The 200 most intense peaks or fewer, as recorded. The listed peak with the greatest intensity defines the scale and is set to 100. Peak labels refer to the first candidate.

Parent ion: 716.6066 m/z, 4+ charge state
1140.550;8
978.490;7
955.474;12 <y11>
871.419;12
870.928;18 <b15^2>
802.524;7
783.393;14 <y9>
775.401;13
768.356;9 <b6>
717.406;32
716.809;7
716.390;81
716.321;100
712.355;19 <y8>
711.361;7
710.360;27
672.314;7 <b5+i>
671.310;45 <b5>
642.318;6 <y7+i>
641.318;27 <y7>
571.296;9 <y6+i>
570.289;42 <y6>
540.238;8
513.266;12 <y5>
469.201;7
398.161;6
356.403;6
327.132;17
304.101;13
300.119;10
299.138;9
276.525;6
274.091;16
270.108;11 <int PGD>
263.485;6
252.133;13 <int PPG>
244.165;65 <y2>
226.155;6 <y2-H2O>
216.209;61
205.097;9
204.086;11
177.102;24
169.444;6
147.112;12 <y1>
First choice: QRQEEPPPGPQRPDQPATAAAAGPGDPK
Assignment confidence: 90%
Mods: none
Share of listed intensity explained: 39%
Bonds covered: 11 of 27
Protein: Telomerase RNA component interacting RNase (TRIR, F1MHW3)
Measured neutral mass: 2862.397 Da
Order taken from the database: Q1-E5, P7-Q15, P16-A17, T18-A19, P24-D26

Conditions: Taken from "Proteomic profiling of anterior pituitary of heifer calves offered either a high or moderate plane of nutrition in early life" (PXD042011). The sample was obtained from Bos taurus. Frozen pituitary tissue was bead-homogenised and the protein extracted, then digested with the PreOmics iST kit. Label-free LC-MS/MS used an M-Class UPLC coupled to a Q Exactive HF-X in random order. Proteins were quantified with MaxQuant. Conditions of this sample: material: anterior pituitary; time: 21 weeks of age. Digestion protease: trypsin. Peptide fragmentation: HCD.